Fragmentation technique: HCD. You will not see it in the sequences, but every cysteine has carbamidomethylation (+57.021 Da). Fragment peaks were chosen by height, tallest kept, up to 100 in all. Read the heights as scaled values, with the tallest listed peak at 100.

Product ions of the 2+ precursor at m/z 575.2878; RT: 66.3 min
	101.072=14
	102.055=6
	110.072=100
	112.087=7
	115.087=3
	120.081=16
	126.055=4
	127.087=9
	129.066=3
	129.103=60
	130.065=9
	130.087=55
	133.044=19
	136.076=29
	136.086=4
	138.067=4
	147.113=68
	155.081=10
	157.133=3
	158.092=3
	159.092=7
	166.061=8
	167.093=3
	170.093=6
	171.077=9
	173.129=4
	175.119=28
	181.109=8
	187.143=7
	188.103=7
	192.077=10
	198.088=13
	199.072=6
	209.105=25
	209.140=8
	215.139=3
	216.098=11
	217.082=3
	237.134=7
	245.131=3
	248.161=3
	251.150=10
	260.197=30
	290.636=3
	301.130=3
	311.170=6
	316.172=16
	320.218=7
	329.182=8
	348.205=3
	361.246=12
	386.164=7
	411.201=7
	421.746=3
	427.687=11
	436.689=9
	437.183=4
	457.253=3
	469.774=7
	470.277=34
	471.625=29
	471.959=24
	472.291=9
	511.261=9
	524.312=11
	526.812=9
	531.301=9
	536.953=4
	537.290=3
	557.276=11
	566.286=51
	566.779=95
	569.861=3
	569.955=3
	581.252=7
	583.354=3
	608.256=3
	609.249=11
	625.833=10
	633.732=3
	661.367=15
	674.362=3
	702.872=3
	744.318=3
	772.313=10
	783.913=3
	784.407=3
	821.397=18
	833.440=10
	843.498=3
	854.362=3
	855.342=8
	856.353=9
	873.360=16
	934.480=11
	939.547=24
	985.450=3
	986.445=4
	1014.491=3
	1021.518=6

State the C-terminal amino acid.
Residue: lysine (K).

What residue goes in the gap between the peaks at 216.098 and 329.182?
The spacing of 113.084 matches leucine or isoleucine (L/I), whose residue mass is 113.084.

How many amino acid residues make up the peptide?
The peptide is 9 residues long.

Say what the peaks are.
y1 +K (147.113); y2 +L (260.197); y3 +T (361.246); y4 +Y (524.312); y5 +H (661.367); y6 +C (821.397); y6++ (411.201); y7 +L (934.480); y8 +S (1021.518); y8++ (511.261); b2 +QS (216.098); b3 +L (329.182); y1-H2O (129.103); y1-NH3 (130.087); b2-H2O (198.088); b2-NH3 (199.072); b3-H2O (311.170); b5-H2O (608.256); b5-NH3 (609.249); b6-NH3 (772.313); b6-H2O++ (386.164); b7-NH3 (873.360); b7-H2O++ (436.689); b7-NH3++ (437.183); b8-H2O (985.450); b8-NH3 (986.445); a1 (101.072); a2 (188.103); precursor-H2O++ (566.286); precursor-NH3++ (566.779); internal TL-CO (187.143); internal TL (215.139); internal HY (301.130); immonium H (110.072); immonium C(cam) (133.044); immonium Y (136.076)

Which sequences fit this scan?
QSLCHYTLK
Probability: 99%

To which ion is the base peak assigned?
m/z 110.072 is due to immonium H, that is, the immonium ion of histidine.

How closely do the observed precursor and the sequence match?
The error is -3.3 ppm relative to the theoretical m/z of 575.2897.